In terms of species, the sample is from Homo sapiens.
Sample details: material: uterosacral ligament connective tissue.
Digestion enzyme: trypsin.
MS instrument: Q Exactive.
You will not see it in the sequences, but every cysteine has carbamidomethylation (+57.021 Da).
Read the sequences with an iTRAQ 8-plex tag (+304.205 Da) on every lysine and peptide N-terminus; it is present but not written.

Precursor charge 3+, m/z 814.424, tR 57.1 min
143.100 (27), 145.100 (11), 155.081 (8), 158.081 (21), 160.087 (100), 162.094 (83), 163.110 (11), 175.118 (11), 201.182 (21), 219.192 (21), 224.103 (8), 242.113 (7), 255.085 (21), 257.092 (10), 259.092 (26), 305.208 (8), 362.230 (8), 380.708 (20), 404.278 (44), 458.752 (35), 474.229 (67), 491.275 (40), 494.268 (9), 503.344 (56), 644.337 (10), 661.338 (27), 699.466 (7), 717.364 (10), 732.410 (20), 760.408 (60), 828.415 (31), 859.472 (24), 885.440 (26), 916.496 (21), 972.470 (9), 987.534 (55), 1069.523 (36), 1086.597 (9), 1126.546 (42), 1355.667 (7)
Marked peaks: 175.118 y(1), 474.229 y(4), 644.337 y(6), 828.415 y(8), 885.440 y(9), 972.470 y(10), 1069.523 y(11), 1126.546 y(12), 1355.667 y(15), 362.230 b(1), 491.275 b(2), 661.338 b(4), 760.408 b(5), 859.472 b(6), 916.496 b(7), 987.534 b(8), 1086.597 b(9), 155.081 int. GP, 224.103 int. GPS-H2O, 242.113 int. GPS
Peptide call: GEP[+15.9949]GVVGAVGTAGPSGPSGLP[+15.9949]GER 0.75
Precursor neutral mass: 2440.250 Da